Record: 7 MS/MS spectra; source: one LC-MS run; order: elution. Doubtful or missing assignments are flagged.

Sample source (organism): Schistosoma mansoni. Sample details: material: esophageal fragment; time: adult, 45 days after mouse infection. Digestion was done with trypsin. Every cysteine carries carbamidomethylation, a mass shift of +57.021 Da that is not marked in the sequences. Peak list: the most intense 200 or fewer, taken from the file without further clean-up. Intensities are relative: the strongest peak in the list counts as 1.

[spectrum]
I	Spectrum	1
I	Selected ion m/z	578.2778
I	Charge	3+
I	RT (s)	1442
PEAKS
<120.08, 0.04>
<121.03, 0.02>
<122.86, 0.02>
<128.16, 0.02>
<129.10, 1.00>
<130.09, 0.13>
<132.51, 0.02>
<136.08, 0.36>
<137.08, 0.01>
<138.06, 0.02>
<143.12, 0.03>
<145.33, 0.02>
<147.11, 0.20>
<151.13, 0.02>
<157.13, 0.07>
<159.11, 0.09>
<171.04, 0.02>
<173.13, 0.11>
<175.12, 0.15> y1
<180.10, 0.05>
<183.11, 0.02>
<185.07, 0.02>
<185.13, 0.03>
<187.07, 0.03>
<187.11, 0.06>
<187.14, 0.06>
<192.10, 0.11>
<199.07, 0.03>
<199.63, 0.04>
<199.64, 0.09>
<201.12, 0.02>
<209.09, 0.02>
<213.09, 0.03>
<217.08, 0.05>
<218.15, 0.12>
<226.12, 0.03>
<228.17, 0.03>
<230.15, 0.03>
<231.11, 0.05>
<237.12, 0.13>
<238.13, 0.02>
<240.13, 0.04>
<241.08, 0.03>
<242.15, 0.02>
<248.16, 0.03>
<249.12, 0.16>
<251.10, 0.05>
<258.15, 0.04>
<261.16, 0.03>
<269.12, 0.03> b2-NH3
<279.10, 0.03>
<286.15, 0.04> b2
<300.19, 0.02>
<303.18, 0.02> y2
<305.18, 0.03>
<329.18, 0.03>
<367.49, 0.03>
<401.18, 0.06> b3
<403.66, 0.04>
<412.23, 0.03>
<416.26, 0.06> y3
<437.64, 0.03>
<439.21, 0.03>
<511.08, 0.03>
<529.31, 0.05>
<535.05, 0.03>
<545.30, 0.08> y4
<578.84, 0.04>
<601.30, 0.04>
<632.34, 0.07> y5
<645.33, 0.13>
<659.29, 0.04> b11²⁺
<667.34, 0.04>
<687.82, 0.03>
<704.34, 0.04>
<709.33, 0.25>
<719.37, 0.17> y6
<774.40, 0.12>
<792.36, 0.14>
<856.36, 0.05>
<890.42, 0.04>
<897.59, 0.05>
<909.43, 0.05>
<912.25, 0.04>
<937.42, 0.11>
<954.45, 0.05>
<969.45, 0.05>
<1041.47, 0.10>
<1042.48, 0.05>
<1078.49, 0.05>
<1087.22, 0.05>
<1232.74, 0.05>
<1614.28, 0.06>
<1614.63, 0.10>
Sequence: ERDDRLNDSSELQR (90%)
Calculated monoisotopic mass: 1731.8136 Da; Bond coverage: 8 of 13; Observed mass: 1731.812 Da; Order taken from the database: E1-R2, D4-D8

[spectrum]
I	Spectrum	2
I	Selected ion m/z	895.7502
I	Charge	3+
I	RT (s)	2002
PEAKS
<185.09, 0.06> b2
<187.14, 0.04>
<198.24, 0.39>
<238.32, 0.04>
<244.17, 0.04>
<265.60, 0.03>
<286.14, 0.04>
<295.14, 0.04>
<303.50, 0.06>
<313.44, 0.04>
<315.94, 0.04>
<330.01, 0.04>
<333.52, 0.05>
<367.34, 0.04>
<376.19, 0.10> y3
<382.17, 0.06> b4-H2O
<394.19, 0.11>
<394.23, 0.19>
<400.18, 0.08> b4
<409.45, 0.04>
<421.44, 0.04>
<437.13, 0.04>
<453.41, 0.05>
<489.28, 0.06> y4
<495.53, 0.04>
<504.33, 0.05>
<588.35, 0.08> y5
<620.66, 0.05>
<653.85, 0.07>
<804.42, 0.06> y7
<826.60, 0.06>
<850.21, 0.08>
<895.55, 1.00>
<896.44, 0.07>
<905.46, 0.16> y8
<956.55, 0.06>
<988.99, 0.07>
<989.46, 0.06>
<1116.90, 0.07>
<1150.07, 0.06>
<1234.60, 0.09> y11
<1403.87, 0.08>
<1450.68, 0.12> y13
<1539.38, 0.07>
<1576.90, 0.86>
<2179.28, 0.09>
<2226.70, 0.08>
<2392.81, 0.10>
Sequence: SPNTTTIPDGHNSESNQTSEVISNR (90%)
Calculated monoisotopic mass: 2684.2274 Da; Bond coverage: 9 of 24; Observed mass: 2684.229 Da; Order taken from the database: S1-P2, N3-T4, T5-N12, S13-E14, S15-Q17, S19-E20, S23-R25

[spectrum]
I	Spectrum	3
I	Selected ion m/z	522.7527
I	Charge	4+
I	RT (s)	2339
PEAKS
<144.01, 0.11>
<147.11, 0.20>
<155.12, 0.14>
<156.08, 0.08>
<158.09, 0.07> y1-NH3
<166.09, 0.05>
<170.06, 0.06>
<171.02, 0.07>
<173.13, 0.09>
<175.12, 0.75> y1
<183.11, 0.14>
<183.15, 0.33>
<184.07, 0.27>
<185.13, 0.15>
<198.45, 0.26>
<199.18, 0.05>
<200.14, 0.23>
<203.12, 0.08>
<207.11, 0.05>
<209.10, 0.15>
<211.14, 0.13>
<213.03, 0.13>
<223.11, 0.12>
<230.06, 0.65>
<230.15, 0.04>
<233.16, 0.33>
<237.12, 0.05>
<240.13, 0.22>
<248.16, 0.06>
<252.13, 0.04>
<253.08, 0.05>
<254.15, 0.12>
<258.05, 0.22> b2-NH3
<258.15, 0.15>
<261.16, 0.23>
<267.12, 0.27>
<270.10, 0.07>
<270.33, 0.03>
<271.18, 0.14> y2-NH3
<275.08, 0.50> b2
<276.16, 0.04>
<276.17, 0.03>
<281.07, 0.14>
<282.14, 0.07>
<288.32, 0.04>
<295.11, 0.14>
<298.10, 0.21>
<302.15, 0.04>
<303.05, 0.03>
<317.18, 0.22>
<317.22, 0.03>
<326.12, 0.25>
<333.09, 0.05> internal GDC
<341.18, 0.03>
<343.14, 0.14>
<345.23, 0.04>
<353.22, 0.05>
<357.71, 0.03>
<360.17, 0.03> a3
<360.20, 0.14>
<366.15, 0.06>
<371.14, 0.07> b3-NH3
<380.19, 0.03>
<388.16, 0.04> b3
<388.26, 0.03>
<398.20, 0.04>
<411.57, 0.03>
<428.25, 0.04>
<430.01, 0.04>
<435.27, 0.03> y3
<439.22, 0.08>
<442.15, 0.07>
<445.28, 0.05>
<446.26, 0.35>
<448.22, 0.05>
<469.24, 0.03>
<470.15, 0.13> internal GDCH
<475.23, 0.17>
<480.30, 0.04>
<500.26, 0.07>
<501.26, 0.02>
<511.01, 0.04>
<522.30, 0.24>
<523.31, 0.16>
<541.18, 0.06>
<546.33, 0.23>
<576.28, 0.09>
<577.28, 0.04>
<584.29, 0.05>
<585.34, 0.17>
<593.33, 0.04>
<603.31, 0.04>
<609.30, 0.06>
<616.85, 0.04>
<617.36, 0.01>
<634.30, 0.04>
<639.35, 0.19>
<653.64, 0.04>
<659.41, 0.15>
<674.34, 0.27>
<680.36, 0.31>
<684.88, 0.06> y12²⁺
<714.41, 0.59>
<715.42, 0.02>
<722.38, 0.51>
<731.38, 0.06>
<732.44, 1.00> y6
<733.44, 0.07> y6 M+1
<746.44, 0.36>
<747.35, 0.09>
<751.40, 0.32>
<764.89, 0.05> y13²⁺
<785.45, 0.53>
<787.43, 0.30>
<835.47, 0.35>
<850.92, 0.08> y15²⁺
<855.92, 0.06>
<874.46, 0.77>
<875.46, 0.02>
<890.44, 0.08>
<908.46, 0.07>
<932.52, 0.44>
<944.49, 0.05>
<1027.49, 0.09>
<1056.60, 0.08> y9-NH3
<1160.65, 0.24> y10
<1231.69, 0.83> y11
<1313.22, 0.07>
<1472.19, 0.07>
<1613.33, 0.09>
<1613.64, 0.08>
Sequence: CNIGDCHASGQRPISFIR (90%)
Calculated monoisotopic mass: 2086.9789 Da; Bond coverage: 9 of 17; Observed mass: 2086.982 Da; Order taken from the database: C1-N2, G4-D5, S9-R12, P13-S15, F16-I17
Looks chimeric with: IFAPNSVVAK, charge 2, m/z 523.31; its peaks: y1 147.11, b2 261.16, y3 317.22, y6 617.36, y7 714.41, y8 785.45, y9 932.52

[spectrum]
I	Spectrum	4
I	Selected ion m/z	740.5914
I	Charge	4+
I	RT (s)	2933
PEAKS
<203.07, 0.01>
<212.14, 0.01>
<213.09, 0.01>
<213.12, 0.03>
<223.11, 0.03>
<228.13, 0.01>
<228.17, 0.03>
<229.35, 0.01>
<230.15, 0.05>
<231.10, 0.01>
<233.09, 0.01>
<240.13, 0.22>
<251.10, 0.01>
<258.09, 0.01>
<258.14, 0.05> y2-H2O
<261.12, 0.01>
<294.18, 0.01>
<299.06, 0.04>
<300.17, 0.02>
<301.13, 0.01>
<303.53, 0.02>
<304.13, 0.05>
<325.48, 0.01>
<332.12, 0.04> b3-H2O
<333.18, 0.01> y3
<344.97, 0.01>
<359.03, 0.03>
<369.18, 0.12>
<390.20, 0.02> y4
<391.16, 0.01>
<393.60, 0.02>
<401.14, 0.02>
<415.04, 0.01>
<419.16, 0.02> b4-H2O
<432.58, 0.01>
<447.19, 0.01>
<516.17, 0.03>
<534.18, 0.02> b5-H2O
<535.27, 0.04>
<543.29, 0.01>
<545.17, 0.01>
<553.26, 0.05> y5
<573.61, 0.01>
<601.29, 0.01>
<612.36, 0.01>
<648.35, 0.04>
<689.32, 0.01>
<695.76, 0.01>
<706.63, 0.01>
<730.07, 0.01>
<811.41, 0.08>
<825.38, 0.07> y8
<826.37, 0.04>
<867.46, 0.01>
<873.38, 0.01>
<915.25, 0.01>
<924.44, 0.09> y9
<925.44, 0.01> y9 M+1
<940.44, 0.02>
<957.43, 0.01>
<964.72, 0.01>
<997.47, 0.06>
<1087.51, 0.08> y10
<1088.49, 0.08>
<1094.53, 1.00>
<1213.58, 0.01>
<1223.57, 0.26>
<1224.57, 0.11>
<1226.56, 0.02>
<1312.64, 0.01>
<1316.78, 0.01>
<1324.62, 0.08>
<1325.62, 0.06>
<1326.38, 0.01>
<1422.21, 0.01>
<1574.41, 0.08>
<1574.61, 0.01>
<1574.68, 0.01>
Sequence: EGYSDVKPCDGDTVIVHYVGTNYGGEK (60%)
Observed mass: 2958.336 Da

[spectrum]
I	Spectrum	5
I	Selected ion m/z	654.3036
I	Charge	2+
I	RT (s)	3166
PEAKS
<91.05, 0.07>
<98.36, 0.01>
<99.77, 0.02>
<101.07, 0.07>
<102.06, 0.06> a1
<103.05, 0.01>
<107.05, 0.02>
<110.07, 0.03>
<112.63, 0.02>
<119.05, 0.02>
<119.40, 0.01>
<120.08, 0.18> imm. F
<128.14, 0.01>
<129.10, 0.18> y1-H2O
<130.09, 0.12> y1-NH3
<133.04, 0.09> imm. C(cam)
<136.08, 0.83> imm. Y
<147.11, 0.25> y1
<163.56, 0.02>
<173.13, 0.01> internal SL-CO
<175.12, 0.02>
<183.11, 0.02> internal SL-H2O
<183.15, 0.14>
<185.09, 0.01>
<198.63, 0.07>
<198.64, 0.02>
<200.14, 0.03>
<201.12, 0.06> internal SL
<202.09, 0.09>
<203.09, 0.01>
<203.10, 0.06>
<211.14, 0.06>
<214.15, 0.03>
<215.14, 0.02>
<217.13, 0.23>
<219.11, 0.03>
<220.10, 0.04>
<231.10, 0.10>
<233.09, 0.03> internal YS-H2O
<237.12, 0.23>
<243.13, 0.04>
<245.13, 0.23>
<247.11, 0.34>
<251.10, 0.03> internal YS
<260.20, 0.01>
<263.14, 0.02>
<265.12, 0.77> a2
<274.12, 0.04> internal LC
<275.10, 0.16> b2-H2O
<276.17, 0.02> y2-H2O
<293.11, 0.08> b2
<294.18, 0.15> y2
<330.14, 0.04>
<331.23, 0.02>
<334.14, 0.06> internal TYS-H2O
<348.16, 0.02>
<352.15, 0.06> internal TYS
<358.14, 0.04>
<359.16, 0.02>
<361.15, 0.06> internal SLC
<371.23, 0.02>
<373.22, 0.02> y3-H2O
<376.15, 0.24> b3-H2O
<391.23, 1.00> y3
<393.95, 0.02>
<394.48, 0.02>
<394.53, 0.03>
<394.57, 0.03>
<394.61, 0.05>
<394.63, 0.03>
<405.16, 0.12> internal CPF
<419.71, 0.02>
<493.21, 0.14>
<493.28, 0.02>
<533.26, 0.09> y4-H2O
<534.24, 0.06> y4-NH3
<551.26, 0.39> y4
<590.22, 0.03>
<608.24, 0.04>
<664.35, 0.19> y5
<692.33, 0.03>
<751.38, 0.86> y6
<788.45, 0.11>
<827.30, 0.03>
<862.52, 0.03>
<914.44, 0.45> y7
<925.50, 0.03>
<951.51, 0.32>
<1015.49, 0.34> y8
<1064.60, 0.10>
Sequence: EYTYSLCPFK (99%)
Calculated monoisotopic mass: 1306.5904 Da; Bond coverage: 8 of 9; Observed mass: 1306.593 Da; Order taken from the database: E1-Y2
Looks chimeric with: FPIYTEQVALK, charge 2, m/z 654.86; its peaks: b2 245.13, y2 260.20, y3 331.23, y7 788.45, y8 951.51, y9 1064.60

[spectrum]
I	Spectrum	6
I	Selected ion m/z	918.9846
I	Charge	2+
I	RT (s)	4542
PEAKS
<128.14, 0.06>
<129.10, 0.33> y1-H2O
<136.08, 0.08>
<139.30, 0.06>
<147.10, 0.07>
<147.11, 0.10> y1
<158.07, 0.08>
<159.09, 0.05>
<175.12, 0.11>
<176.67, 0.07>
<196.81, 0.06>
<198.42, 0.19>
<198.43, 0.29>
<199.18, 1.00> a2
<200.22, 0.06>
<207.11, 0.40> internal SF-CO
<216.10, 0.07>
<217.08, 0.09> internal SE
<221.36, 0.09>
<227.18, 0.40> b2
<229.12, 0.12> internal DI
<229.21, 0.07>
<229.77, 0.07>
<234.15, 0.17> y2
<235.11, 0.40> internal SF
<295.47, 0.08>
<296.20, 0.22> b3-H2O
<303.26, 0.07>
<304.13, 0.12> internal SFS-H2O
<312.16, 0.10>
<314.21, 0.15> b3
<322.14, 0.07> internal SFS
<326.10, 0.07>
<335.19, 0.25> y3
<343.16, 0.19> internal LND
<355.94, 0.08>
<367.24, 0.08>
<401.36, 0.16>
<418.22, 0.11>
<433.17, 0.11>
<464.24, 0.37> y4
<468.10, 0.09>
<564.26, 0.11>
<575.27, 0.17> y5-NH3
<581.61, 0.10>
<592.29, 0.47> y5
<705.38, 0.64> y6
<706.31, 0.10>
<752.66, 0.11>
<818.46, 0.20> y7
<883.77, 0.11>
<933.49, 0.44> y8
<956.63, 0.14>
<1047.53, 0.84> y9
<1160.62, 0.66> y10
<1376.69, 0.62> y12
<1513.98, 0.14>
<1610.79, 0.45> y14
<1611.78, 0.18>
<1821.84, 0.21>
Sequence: IISFSELNDIIQETSK (99%)
Calculated monoisotopic mass: 1835.9517 Da; Bond coverage: 13 of 15; Observed mass: 1835.955 Da; Order taken from the database: S5-E6

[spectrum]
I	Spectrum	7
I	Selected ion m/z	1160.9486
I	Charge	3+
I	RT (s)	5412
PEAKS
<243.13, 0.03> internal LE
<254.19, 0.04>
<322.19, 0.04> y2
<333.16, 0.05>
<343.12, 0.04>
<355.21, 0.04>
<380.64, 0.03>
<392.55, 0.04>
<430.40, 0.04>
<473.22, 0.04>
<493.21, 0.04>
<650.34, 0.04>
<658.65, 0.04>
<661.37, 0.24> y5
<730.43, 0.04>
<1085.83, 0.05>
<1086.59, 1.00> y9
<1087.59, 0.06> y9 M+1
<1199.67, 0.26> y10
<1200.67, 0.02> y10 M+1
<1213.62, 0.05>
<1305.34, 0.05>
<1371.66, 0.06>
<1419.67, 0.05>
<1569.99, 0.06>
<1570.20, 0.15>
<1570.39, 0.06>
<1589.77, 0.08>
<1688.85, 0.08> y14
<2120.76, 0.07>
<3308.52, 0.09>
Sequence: TLNSQLEVVLDQPIELECSIIPTNIPIEFR (60%)
Observed mass: 3479.824 Da